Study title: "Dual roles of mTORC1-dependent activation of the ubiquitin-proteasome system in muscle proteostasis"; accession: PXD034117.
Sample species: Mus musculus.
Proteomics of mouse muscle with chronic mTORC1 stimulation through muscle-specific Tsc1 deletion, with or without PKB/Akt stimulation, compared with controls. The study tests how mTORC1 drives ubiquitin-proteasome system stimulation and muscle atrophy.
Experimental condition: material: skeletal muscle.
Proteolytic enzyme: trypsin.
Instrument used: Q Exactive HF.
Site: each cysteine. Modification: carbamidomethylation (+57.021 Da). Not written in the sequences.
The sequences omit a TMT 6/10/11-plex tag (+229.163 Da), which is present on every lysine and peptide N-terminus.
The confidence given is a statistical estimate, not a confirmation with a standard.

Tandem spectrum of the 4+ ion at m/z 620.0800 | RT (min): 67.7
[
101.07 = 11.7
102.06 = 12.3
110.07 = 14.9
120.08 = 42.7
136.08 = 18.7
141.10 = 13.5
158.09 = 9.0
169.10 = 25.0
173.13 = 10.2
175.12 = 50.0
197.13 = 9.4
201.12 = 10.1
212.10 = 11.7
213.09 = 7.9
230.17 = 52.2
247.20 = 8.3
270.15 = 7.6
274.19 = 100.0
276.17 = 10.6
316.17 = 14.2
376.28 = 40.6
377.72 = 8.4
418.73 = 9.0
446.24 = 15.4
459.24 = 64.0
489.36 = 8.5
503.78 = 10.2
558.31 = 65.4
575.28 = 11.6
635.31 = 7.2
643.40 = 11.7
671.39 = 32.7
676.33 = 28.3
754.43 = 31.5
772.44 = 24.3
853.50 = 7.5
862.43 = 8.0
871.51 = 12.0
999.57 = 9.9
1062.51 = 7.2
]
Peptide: NDVITVQTPAFAESVTEGDVR
Reliability: very likely, 90%
Mass error: +10.5 ppm
Bonds covered: 13 of 20
Protein: Dihydrolipoyllysine-residue succinyltransferase component of 2-oxoglutarate dehydrogenase complex, mitochondrial (Dlst, Q9D2G2)
Observed mass: 2476.291 Da
Residues the ladder does not order: N1-D2, T8-F11, A12-E13, S14-V15, G18-D19
Fragment annotation: 175.12 y1, 274.19 y2, 446.24 y4, 575.28 y5, 676.33 y6, 862.43 y8, 1062.51 y10, 459.24 b2, 558.31 b3, 671.39 b4, 772.44 b5, 871.51 b6, 999.57 b7, 158.09 y1-NH3, 754.43 b5-H2O, 853.50 b6-H2O, 643.40 a4, 141.10 internal-PA-CO, 169.10 internal-PA, 173.13 internal-TV-CO, 201.12 internal-TV, 270.15 internal-TPA, 316.17 internal-PAF, 101.07 immonium Q, 102.06 immonium E, 120.08 immonium F, 230.17 intact tag